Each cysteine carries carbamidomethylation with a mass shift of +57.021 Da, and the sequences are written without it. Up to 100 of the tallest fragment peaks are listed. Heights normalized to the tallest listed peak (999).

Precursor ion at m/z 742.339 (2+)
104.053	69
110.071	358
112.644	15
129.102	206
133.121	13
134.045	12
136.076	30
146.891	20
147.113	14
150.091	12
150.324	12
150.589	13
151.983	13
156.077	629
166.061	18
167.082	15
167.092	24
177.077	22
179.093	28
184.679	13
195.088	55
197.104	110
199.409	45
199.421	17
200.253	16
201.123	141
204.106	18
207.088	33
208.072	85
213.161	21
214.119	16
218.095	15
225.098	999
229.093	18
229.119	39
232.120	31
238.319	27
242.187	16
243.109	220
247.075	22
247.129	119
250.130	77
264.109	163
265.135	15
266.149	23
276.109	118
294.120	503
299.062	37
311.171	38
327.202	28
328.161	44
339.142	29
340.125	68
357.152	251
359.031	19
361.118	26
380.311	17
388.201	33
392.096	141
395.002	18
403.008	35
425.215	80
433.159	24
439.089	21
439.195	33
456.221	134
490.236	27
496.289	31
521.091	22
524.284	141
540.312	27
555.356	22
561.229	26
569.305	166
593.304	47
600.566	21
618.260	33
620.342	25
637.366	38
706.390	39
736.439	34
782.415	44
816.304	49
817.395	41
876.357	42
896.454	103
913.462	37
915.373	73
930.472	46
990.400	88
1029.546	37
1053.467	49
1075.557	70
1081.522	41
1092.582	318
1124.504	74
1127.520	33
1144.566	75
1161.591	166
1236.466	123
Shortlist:
* SHS[+79.9663]PVNNVLVNSH (0.99)
PTMs: phosphorylation on S3
Monoisotopic mass: 1482.6617 Da
Matched intensity: 65%
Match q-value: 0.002
Protein: Coatomer subunit beta (A0A3Q0KKR9)
Organism: Schistosoma mansoni
Fragment assignments: 110.071 -> imm. H | 156.077 -> y1 | 197.104 -> a2 | 207.088 -> b2-H2O | 213.161 -> int(VL) | 214.119 -> int(VN) | 225.098 -> b2 | 229.093 -> int(NN) | 243.109 -> y2 | 294.120 -> b3-H3PO4 | 311.171 -> int(PVN) | 327.202 -> int(NVL) | 328.161 -> int(VNN) | 339.142 -> y3-H2O | 340.125 -> y3-NH3 | 357.152 -> y3 | 392.096 -> b3 | 425.215 -> int(PVNN) | 439.195 -> y4-NH3 | 456.221 -> y4 | 524.284 -> int(PVNNV) | 569.305 -> y5 | 637.366 -> int(PVNNVL) | 782.415 -> y7 | 816.304 -> b7 | 817.395 -> b8-H3PO4 | 896.454 -> y8 | 915.373 -> b8 | 930.472 -> b9-H3PO4 | 1029.546 -> b10-H3PO4 | 1075.557 -> y10-NH3 | 1092.582 -> y10 | 1127.520 -> b10 | 1161.591 -> y11-H3PO4

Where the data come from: The sample was obtained from Schistosoma mansoni. Recorded for this sample: material: esophageal fragment; time: adult, 45 days after mouse infection. Proteolytic enzyme: trypsin.